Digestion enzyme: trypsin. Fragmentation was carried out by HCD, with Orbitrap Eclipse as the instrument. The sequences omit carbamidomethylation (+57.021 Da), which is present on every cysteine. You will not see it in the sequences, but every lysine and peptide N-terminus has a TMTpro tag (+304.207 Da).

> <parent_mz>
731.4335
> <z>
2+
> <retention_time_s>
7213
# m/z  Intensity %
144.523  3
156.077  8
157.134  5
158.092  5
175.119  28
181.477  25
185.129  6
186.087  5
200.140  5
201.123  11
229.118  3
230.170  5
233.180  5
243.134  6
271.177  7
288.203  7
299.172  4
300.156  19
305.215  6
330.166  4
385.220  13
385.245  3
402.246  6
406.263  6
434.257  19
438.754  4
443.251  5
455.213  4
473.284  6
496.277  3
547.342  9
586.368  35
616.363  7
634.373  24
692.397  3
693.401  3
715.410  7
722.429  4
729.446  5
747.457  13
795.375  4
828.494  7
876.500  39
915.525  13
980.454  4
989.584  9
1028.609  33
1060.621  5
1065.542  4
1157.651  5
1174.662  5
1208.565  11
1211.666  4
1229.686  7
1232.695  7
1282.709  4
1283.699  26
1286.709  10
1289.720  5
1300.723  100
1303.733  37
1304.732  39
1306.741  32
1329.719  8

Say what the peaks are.
int. LA-CO: 157.134
y1-NH3: 158.092
y1: 175.119
int. LA: 185.129
int. AN: 186.087
int. LS: 201.123
int. IE: 243.134
y2-NH3: 271.177
y2: 288.203
int. LAN: 299.172
tag ion: 305.215
int. SIE: 330.166
y3-NH3: 385.220
y3: 402.246
a1: 406.263
b1: 434.257
int. LSIE: 443.251
y4: 473.284
b2: 547.342
y5: 586.368
b3-H2O: 616.363
b3: 634.373
y6: 715.410
parent-H2O++: 722.429
b4-H2O: 729.446
b4: 747.457
y7: 828.494
b5: 876.500
y8: 915.525
b6: 989.584
y9: 1028.609
b7: 1060.621
b8: 1174.662

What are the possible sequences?
ELSIELANIR (0.99)

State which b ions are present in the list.
b1, b2, b3, b4, b5, b6, b7 and b8.

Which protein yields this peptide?
Microtubule-associated tumor suppressor candidate 2 (MTUS2, Q5JR59, Homo sapiens), residues 1049 to 1058 (shared; other genes: 1).

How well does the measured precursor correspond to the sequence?
Calculated m/z: 731.4334; error: +0.1 ppm.